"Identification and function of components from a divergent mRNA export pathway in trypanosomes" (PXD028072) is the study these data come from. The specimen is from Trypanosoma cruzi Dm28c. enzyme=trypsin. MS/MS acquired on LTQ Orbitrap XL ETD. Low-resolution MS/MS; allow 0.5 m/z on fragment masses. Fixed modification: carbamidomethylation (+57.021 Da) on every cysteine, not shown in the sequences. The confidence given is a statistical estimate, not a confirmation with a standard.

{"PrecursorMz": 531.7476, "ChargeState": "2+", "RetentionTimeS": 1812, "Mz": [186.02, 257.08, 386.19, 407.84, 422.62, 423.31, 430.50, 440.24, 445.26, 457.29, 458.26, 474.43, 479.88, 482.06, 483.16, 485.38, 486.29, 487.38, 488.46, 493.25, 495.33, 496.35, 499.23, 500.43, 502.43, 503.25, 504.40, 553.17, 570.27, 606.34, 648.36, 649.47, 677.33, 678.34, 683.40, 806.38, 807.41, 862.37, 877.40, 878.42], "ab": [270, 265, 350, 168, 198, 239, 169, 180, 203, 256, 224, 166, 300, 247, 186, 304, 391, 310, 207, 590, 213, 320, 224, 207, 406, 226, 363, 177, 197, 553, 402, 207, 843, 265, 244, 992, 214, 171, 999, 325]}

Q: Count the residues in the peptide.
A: Number of residues: 10.

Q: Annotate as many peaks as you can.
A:
| m/z | ion |
|---|---|
| 493.25 | y4 |
| 606.34 | y5 +L |
| 677.33 | y6 +A |
| 806.38 | y7 +E |
| 877.40 | y8 +A |
| 186.02 | b2 +NA |
| 257.08 | b3 +A |
| 386.19 | b4 +E |
| 457.29 | b5 +A |
| 570.27 | b6 +L |
| 440.24 | b5-NH3 |
| 553.17 | b6-NH3 |
| 678.34 | y6 isotope |
| 807.41 | y7 isotope |
| 878.42 | y8 isotope |

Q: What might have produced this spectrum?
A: NAAEALDCAK (0.99)